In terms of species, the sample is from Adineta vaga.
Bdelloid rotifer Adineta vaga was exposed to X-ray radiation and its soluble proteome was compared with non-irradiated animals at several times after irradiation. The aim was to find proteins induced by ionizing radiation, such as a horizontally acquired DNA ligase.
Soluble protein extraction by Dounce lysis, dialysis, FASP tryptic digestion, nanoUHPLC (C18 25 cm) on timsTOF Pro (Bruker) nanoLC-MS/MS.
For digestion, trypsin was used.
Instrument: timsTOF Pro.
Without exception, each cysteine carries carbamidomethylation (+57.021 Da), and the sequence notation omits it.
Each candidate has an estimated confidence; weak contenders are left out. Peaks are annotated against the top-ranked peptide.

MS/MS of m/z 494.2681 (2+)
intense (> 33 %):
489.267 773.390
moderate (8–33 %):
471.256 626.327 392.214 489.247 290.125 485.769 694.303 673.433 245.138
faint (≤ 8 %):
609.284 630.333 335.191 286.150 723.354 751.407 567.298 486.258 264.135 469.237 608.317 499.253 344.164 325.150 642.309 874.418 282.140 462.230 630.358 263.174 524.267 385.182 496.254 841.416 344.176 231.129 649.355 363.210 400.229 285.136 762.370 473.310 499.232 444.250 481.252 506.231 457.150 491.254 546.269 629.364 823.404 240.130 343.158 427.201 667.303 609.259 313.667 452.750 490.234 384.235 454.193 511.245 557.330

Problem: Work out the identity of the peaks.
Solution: 335.191 is y3; 392.214 is y4; 489.267 is y5; 245.138 is y5(2+); 626.327 is y6; 313.667 is y6(2+); 773.390 is y7; 841.416 is b8; 471.256 is y5-H2O; 608.317 is y6-H2O; 481.252 is b4-H2O; 823.404 is b8-H2O; 285.136 is int. FH

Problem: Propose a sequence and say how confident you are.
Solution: TLFHPGSTK
Conf.: confident

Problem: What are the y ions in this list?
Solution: y3, y4, y5, y6 and y7.

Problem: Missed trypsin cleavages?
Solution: None were missed.